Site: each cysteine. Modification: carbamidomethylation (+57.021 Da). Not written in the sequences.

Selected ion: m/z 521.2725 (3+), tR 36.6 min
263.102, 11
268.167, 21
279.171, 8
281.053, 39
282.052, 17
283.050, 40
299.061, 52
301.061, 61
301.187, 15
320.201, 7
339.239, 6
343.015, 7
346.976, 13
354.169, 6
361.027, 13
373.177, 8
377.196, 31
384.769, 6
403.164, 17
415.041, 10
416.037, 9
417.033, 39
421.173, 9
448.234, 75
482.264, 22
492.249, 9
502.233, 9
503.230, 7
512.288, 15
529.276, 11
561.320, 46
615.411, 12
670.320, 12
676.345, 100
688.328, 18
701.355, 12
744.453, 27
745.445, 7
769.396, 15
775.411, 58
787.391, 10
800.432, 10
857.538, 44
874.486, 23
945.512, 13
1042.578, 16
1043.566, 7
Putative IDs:
- DFTGVPAVVDLAAMR [secure]
Theoretical neutral mass: 1560.7970 Da | Mass error: -0.9 ppm | Backbone bonds with an ion: 10 of 14 | Protein's organism: Myxococcus xanthus | Termini: one end was not made by the enzyme | Residues the ladder does not order: D1-F2, T3-G4, A13-R15
Annotation:
  263.10 b(2)
  268.17 int VPA
  377.20 y(3)
  403.16 b(4)-H2O
  421.17 b(4)
  448.23 y(4)
  482.26 int PAVVD
  502.23 b(5)-H2O
  561.32 y(5)
  670.32 b(7)-H2O
  676.35 y(6)
  688.33 b(7)
  769.40 b(8)-H2O
  775.41 y(7)
  787.39 b(8)
  874.49 y(8)
  945.51 y(9)
  1042.58 y(10)

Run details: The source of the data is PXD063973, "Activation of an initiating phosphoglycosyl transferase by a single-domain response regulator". organism=Myxococcus xanthus DK 1622. Sample conditions: strain: DK1622 background; material: cells. Proteins were proteolysed with trypsin. MS/MS on Orbitrap Exploris 480, fragmentation by HCD.